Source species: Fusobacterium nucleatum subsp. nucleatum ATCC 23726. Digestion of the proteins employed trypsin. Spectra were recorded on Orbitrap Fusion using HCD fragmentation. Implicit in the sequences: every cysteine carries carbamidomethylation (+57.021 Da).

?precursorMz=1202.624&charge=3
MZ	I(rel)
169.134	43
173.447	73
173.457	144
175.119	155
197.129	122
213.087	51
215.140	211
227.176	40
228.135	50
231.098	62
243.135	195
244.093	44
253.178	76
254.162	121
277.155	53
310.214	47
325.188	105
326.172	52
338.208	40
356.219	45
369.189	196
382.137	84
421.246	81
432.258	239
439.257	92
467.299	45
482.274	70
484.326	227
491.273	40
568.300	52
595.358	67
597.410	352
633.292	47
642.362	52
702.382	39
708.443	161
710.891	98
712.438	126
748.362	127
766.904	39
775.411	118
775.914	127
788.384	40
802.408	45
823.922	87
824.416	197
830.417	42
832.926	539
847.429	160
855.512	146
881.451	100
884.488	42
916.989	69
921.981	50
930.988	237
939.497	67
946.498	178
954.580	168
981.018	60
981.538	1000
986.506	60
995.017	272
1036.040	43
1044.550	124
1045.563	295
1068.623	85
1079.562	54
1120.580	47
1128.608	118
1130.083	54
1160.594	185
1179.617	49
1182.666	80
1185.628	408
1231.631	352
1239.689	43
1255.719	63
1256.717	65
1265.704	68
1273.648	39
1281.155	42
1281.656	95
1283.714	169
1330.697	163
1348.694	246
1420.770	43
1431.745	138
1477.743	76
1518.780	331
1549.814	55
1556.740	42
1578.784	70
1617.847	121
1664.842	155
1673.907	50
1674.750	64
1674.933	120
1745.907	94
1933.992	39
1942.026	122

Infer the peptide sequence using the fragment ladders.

The precursor is at m/z 1202.624, its charge is 3+, and its neutral mass is 3604.850 Da.

Starting from water plus a proton (19.018), the y series reads from the C-terminus:
y1 175.119: +156.101 = R
y? 432.258: +257.139 = a gap that may be E + K, or R + T (this step gives no order)
y? 748.362: +316.104 = a gap, not read here
y? 847.429: +99.067 = V
y? 946.498: +99.069 = V
y? 1045.563: +99.065 = V
y? 1160.594: +115.031 = D
y? 1231.631: +71.037 = A
y? 1330.697: +99.066 = V
y? 1431.745: +101.048 = T
y? 1518.780: +87.035 = S
y? 1617.847: +99.067 = V
y? 1745.907: +128.060 = Q
y? 1942.026: +196.119 = a gap that may be P + V (this step gives no order)
Delta (MH+ - last y): 1663.83 = a gap, not read here

The b series is read from the N-terminus and starts from a proton (1.007):
b2 254.162: +253.155 = a gap that may be P + R (this step gives no order)
b3 369.189: +115.027 = D
b4 482.274: +113.085 = L/I
b5 595.358: +113.084 = L/I
b6 708.443: +113.085 = L/I
b7 855.512: +147.069 = F
b8 954.580: +99.068 = V
b9 1068.623: +114.043 = N
b10 1182.666: +114.043 = N
b11 1283.714: +101.048 = T
b12 1420.770: +137.056 = H
b13 1549.814: +129.044 = E
b14 1664.842: +115.028 = D

From these steps alone: [gap 253.155]DLLLFVNNTHED[gap 196.119]QVSTVADVVV[gap 316.104][gap 257.139]R. L = Leu or Ile.

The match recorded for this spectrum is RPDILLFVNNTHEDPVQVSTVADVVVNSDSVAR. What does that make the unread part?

RP weighs 253.154, for the gap of 253.155.
PV weighs 196.121, for the gap of 196.119.
NSD weighs 316.102, for the gap of 316.104.
SVA weighs 257.138, for the gap of 257.139.
Whole peptide: calculated 3604.849 Da, measured 3604.850.

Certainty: very strong
Peak identities:
- int. PV-CO, 169.13
- y1, 175.12
- int. PV, 197.13
- int. PD, 213.09
- int. IL, 227.18
- int. VQ, 228.14
- b2, 254.16
- int. PVQ, 325.19
- int. PDI, 326.17
- b3, 369.19
- int. HED, 382.14
- y4, 432.26
- int. PDIL, 439.26
- b4, 482.27
- b5, 595.36
- b11^2+, 642.36
- b12-NH3^2+, 702.38
- b6, 708.44
- b12^2+, 710.89
- y7, 748.36
- b13-NH3^2+, 766.90
- b13^2+, 775.41
- b13^2+ M+1, 775.91
- b14-H2O^2+, 823.92
- b14-NH3^2+, 824.42
- b14^2+, 832.93
- y8, 847.43
- b7, 855.51
- b15^2+, 881.45
- b16-H2O^2+, 921.98
- b16^2+, 930.99
- y9, 946.50
- b8, 954.58
- b17-NH3^2+, 986.51
- b17^2+, 995.02
- b18-NH3^2+, 1036.04
- b18^2+, 1044.55
- y10, 1045.56
- b9, 1068.62
- b19-NH3^2+, 1079.56
- b20-NH3^2+, 1130.08
- y11, 1160.59
- b21-NH3^2+, 1179.62
- b10, 1182.67
- y12, 1231.63
- a11, 1255.72
- a11 M+1, 1256.72
- b11-H2O, 1265.70
- b23^2+, 1281.16
- b23^2+ M+1, 1281.66
- b11, 1283.71
- y13, 1330.70
- b12, 1420.77
- y14, 1431.75
- y15, 1518.78
- b13, 1549.81
- y16, 1617.85
- b14, 1664.84
- y17, 1745.91
- y19, 1942.03